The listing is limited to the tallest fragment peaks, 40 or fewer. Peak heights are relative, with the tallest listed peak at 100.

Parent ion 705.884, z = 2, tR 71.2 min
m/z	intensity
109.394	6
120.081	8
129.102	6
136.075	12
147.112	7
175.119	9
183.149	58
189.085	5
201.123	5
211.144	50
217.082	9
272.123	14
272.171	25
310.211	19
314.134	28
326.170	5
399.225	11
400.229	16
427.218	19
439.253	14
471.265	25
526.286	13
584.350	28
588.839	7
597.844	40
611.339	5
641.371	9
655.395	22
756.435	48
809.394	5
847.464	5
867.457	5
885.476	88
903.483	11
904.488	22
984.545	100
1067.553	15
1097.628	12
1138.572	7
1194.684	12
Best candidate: TDPIVETALAQPR - 99%
Molecular formula: C61H103N17O21
Explained intensity: 80%
Backbone bonds with an ion: 10 of 12
From protein: Uncharacterized protein (Mp_4g10230, A0AAF6B8D8)
Protein's organism: Marchantia polymorpha
Matched peaks: 175.12 (y1); 183.15 (internal PI-CO); 189.09 (a2); 211.14 (internal PI); 217.08 (b2); 272.17 (y2); 310.21 (internal PIV); 314.13 (b3); 326.17 (internal DPI); 399.23 (a4); 400.23 (y3); 427.22 (b4); 439.25 (internal PIVE); 471.27 (y4); 526.29 (b5); 584.35 (y5); 588.84 (y11-H2O++); 597.84 (y11++); 611.34 (internal PIVETA); 756.44 (y7); 885.48 (y8); 984.55 (y9); 1097.63 (y10); 1194.68 (y11)

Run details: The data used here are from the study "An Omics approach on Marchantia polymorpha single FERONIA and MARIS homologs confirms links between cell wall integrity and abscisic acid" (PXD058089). The sample was obtained from Marchantia polymorpha. The study compares Marchantia polymorpha knock-down mutants of the FERONIA homolog (Mpfer-1) and the MARIS homolog (Mpmri-1) with wild-type Tak-1 and Tak-2 by transcriptomics and proteomics. It asks how these cell wall integrity components regulate defense and abscisic acid responses. Experimental condition: run type: fraction series; material: thallus with rhizoids; pooled conditions: Tak-1, Tak-2, Mpfer-1, Mpmri-1; extract: strong cation exchange fractionation; fraction: SCX fraction 5. Enzymatic digestion was performed using trypsin. These are HCD spectra acquired on Q Exactive Plus.